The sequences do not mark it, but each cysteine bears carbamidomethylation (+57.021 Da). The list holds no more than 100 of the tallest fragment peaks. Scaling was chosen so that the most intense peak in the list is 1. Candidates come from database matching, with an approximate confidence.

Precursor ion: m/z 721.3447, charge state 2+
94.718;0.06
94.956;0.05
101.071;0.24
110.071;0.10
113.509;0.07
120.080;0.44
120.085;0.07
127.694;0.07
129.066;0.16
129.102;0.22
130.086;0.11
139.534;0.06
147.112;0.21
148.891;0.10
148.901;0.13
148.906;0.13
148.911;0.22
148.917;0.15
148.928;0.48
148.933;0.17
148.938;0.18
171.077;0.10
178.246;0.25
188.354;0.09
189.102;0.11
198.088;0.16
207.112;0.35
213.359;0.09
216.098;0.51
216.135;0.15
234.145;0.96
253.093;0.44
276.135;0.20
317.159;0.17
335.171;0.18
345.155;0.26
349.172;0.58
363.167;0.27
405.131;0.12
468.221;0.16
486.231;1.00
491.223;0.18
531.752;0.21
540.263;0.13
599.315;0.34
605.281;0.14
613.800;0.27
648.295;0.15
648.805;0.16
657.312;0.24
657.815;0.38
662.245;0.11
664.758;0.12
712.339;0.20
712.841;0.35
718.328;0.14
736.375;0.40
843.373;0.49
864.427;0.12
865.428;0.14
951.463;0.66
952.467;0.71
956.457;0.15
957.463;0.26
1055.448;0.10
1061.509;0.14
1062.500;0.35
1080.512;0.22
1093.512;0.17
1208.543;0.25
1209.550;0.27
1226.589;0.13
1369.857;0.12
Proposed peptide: GASFQSQHIHDSK (prob. 99%)
Modified residues: none
Molecular formula: C61H92N20O21
Explained intensity: 72%
Cleavages seen: 11 of 12
Annotation: 147.112 = y1 +K, 234.145 = y2 +S, 349.172 = y3 +D, 486.231 = y4 +H, 599.315 = y5 +I, 736.375 = y6 +H, 864.427 = y7 +Q, 951.463 = y8 +S, 540.263 = y9++ +Q, 1226.589 = y10 +F, 613.800 = y10++, 657.312 = y11++ +S, 129.066 = b2 +GA, 216.098 = b3 +S, 363.167 = b4 +F, 491.223 = b5 +Q, 843.373 = b8 +SQH, 956.457 = b9 +I, 1093.512 = b10 +H, 1208.543 = b11 +D, 648.295 = b12++ +S, 129.102 = y1-H2O, 130.086 = y1-NH3, 216.135 = y2-H2O, 468.221 = y4-H2O, 1061.509 = y9-H2O, 1062.500 = y9-NH3, 531.752 = y9-NH3++, 1209.550 = y10-NH3, 605.281 = y10-NH3++, 648.805 = y11-NH3++, 198.088 = b3-H2O, 345.155 = b4-H2O, 101.071 = a2, 335.171 = a4, 712.339 = precursor-H2O++, 253.093 = int(HD), 276.135 = int(FQ), 110.071 = immonium H, 120.080 = immonium F, 657.815 = y11++ isotope, 952.467 = y8 isotope

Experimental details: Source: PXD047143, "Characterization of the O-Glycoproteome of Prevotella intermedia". Sample organism: Prevotella intermedia ATCC 25611 = DSM 20706. Experimental condition: strain: ATCC 25611. Protease used: trypsin. Spectrometer: Orbitrap Fusion Lumos.